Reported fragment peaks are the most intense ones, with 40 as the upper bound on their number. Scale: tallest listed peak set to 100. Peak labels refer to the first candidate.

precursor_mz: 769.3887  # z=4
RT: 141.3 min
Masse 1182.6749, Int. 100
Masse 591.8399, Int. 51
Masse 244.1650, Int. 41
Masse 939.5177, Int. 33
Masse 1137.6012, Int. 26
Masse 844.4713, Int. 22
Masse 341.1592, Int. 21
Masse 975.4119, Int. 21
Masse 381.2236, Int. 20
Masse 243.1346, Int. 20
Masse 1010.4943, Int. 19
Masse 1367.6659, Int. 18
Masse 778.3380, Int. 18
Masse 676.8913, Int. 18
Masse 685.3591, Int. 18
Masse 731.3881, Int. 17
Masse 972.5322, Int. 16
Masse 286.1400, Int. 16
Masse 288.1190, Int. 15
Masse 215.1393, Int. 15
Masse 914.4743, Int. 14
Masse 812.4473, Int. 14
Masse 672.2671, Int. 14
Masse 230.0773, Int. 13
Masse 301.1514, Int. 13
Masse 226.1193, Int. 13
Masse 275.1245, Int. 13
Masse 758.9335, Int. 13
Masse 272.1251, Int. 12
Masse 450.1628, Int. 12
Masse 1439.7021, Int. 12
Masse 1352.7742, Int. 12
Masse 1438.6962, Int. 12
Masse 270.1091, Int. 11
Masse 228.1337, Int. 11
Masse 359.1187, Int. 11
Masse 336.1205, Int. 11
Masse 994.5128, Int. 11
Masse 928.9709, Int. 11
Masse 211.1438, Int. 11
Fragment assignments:
211.1438 LP internal
215.1393 IE-CO internal
228.1337 LN internal
230.0773 ND internal
243.1346 IE internal
244.1650 y2+
270.1091 DAT-H2O internal
272.1251 b3+
275.1245 HH internal
286.1400 VDA internal
288.1190 DAT internal
336.1205 DYG internal
359.1187 END internal
381.2236 y3+
450.1628 NDYG internal
591.8399 y10++
672.2671 b7-H2O+
676.8913 y12++
731.3881 y6+
844.4713 y7+
928.9709 y16-NH3++
972.5322 y8+
975.4119 b10+
1182.6749 y10+
1352.7742 y12+
Sequence: N[+0.9840]GVDATMVEGIIENDYGLPLQLNVHHPK
Estimated confidence: leaning
Other possibilities: NGVDATMVEGIIEN[+0.9840]DYGLPLQLNVHHPK - doubtful
Too few site-determining ions to place the modification firmly.
Protein: Isoquinoline 1-oxidoreductase subunit beta (iorB, Q1LQU5); Location: 510-537; Observed mass: 3073.526 Da

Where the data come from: Derived from Cupriavidus metallidurans CH34. Experimental condition: medium: Tris-buffered mineral salt medium with sodium gluconate. Peptides were produced with trypsin as the protease. Data were collected with HCD fragmentation on Orbitrap Exploris 480.